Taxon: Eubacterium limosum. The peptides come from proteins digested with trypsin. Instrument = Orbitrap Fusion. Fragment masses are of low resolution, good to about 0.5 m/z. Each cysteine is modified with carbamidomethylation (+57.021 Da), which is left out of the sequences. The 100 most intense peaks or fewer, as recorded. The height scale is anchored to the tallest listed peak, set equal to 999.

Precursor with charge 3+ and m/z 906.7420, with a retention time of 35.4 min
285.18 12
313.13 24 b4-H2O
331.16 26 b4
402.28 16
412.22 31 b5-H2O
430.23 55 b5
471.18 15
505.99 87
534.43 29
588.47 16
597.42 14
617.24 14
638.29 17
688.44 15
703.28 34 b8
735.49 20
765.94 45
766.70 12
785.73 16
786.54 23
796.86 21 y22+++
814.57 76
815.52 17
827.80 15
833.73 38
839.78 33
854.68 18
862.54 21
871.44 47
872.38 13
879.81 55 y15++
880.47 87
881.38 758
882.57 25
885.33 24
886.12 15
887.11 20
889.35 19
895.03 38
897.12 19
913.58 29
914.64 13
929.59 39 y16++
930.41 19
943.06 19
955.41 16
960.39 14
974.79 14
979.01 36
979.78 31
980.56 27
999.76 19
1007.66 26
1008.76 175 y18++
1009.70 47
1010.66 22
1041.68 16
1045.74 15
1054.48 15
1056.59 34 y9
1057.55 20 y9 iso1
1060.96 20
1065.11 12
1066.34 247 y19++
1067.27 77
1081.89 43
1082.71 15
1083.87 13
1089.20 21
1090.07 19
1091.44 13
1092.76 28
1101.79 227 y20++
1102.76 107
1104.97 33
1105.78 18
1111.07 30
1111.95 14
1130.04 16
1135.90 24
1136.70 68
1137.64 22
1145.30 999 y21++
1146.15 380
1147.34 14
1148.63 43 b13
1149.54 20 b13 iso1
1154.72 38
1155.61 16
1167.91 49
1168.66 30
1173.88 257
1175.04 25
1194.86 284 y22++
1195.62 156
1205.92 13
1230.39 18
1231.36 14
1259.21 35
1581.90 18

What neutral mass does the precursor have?
First m/z − 1.00728, then × 3: 2717.204 Da.

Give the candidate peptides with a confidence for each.
SDGAVSADGTVMGTYLHGVFDNDSFR
Probability: 99%

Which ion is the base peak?
At m/z 1145.30 the ion is y21++, which denotes the last 21 residues (SADGTVMGTYLHGVFDNDSFR), charge 2+.

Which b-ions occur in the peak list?
b4, b5, b8 and b13.